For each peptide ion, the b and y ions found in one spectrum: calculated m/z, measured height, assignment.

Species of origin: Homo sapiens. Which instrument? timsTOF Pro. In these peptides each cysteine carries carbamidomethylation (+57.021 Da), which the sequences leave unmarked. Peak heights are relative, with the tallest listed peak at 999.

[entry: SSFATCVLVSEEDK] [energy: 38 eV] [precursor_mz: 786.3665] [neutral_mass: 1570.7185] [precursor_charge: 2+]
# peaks
peak 1397.66 91 = y12
peak 1250.59 363 = y11
peak 1181.55 445 = b11
peak 1179.56 409 = y10
peak 1078.51 763 = y9
peak 965.48 999 = b9
peak 918.48 536 = y8
peak 819.41 763 = y7
peak 706.33 481 = y6
peak 607.26 708 = y5
peak 520.22 463 = y4
peak 494.22 718 = b5

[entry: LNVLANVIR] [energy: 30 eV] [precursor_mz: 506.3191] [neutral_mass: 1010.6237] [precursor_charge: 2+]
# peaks
peak 898.55 881 = y8
peak 784.50 473 = y7
peak 724.44 86 = b7
peak 685.44 205 = y6
peak 572.35 999 = y5
peak 511.32 102 = b5
peak 501.31 795 = y4
peak 387.27 378 = y3
peak 327.20 170 = b3
peak 288.20 139 = y2
peak 228.13 247 = b2

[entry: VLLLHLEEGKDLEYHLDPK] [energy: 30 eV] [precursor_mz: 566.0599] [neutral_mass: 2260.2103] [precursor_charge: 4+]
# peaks
peak 1129.55 431 = y9
peak 947.56 799 = b8
peak 911.95 847 = y15(2+)
peak 772.40 583 = y6
peak 722.36 647 = y12(2+)
peak 609.34 496 = y5
peak 576.39 999 = b5
peak 565.28 711 = y9(2+)
peak 359.19 743 = y3
peak 244.17 911 = y2

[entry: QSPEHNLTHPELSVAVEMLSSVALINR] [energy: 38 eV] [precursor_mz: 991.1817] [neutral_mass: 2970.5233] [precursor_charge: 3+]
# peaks
peak 1588.87 590 = y15
peak 1402.77 932 = y13
peak 1232.67 523 = y11
peak 1193.59 552 = b22(2+)
peak 1141.54 866 = b10
peak 1140.12 609 = y21(2+)
peak 1103.62 733 = y10
peak 1100.54 771 = b20(2+)
peak 1057.02 799 = b19(2+)
peak 1044.49 647 = b9
peak 972.58 599 = y9
peak 964.53 999 = y18(2+)
peak 934.96 266 = b17(2+)
peak 859.50 647 = y8
peak 820.90 599 = b15(2+)
peak 785.39 999 = b14(2+)
peak 772.47 571 = y7
peak 751.42 409 = y14(2+)
peak 735.85 847 = b13(2+)
peak 692.34 980 = b12(2+)
peak 685.44 666 = y6
peak 586.37 742 = y5
peak 522.75 380 = b9(2+)
peak 402.25 476 = y3

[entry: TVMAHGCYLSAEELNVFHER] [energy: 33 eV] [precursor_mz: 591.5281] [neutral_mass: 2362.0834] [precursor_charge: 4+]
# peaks
peak 1243.61 410 = y10
peak 1172.57 492 = y9
peak 1043.53 515 = y8
peak 920.38 171 = b8
peak 914.48 865 = y7
peak 801.40 671 = y6
peak 687.36 999 = y5
peak 622.31 358 = y10(2+)
peak 588.29 641 = y4
peak 540.26 649 = b5
peak 522.27 932 = y8(2+)
peak 441.22 522 = y3

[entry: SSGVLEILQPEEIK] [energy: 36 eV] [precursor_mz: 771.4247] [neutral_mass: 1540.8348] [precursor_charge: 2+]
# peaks
peak 1367.78 413 = y12
peak 1211.69 624 = y10
peak 1153.61 56 = b11
peak 1098.60 319 = y9
peak 969.56 230 = y8
peak 927.51 385 = b9
peak 856.48 676 = y7
peak 799.46 375 = b8
peak 743.39 235 = y6
peak 686.37 830 = b7
peak 615.33 685 = y5
peak 573.29 999 = b6
peak 518.28 520 = y4
peak 444.25 441 = b5
peak 331.16 314 = b4

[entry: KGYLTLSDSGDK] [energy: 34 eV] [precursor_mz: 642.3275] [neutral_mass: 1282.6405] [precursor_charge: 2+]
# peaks
peak 1155.55 321 = y11
peak 1137.54 504 = b11
peak 1098.53 495 = y10
peak 965.49 660 = b9
peak 935.47 651 = y9
peak 878.46 504 = b8
peak 822.38 412 = y8
peak 721.34 348 = y7
peak 676.40 715 = b6
peak 608.25 440 = y6
peak 406.19 999 = y4

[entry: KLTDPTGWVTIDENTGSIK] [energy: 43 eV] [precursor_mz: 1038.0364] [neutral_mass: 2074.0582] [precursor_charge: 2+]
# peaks
peak 1617.81 547 = y15
peak 1212.66 238 = b11
peak 1099.58 785 = b10
peak 1077.54 484 = y10
peak 998.53 309 = b9
peak 899.46 761 = b8
peak 748.38 333 = y7
peak 713.38 436 = b7
peak 505.30 999 = y5
peak 458.26 349 = b4
peak 404.25 967 = y4
peak 260.20 547 = y2

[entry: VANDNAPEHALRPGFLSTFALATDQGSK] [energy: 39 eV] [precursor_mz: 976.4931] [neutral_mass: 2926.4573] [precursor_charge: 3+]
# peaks
peak 1442.71 333 = b14
peak 1338.69 315 = y13
peak 1322.16 482 = y25(2+)
peak 1255.13 798 = b24(2+)
peak 1197.61 736 = b23(2+)
peak 1172.11 526 = y22(2+)
peak 1123.58 430 = y21(2+)
peak 1019.45 754 = b10
peak 890.46 736 = y9
peak 820.42 692 = y16(2+)
peak 819.42 789 = y8
peak 706.34 675 = y7
peak 644.82 508 = b12(2+)
peak 585.26 579 = b6
peak 514.23 789 = b5
peak 419.22 902 = y4
peak 400.18 648 = b4
peak 285.16 999 = b3

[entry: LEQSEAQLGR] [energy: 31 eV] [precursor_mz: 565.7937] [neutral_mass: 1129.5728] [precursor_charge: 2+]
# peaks
peak 1017.50 250 = y9
peak 888.45 622 = y8
peak 760.39 318 = y7
peak 673.36 539 = y6
peak 544.32 999 = y5
peak 473.28 328 = y4
peak 345.22 455 = y3
peak 243.13 534 = b2

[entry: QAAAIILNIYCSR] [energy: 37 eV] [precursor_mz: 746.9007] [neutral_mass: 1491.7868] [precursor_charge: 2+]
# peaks
peak 1293.70 331 = y11
peak 1222.66 343 = y10
peak 1151.62 502 = y9
peak 1038.54 386 = y8
peak 925.46 355 = y7
peak 812.37 123 = y6
peak 698.33 827 = y5
peak 568.35 460 = b6
peak 455.26 502 = b5
peak 342.18 999 = b4

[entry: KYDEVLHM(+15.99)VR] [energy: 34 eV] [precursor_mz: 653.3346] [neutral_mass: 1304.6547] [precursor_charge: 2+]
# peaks
peak 1177.57 474 = y9
peak 1032.48 515 = b8
peak 1014.50 626 = y8
peak 770.43 525 = y6
peak 671.37 959 = y5
peak 635.30 91 = b5
peak 558.28 767 = y4
peak 536.24 999 = b4
peak 407.19 575 = b3